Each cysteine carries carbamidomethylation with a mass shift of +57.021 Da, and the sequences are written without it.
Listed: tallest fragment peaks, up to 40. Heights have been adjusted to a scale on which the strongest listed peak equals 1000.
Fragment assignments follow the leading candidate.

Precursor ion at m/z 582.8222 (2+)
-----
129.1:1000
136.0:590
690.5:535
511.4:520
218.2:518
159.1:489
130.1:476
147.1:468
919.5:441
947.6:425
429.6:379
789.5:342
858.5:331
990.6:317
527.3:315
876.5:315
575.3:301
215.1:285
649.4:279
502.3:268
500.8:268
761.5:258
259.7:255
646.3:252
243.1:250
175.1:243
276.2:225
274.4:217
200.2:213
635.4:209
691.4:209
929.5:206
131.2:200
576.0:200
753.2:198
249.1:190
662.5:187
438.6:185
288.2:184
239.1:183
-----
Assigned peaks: a1 129.1, imm Y 136.0, y1 147.1, y2-H2O 200.2, y2 218.2, b5 527.3, b6 690.5, a7 761.5, b7 789.5, b8-H2O 858.5, b8 876.5, b9-H2O 929.5, b9 947.6
Peptide: RGLEAYVSAAK
Confidence: firm
PTMs: none | Calculated mass: 1163.6299 Da | Cleavages seen: 6 of 10 | Organism: Mycolicibacterium smegmatis | Precursor neutral mass: 1163.630 Da | Order taken from the database: R1-A5

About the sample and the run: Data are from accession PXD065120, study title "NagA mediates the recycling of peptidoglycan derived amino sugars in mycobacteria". Sample organism: Mycolicibacterium smegmatis. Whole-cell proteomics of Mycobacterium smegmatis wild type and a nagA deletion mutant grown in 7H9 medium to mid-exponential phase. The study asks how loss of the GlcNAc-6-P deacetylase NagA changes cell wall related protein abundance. Conditions of this sample: material: whole cells; medium: Middlebrook 7H9; time: mid-exponential phase (OD600 0.8); genotype: wild type. Proteolysis: trypsin. MS used: Orbitrap Fusion. Expect fragment mass errors of up to 0.5 m/z.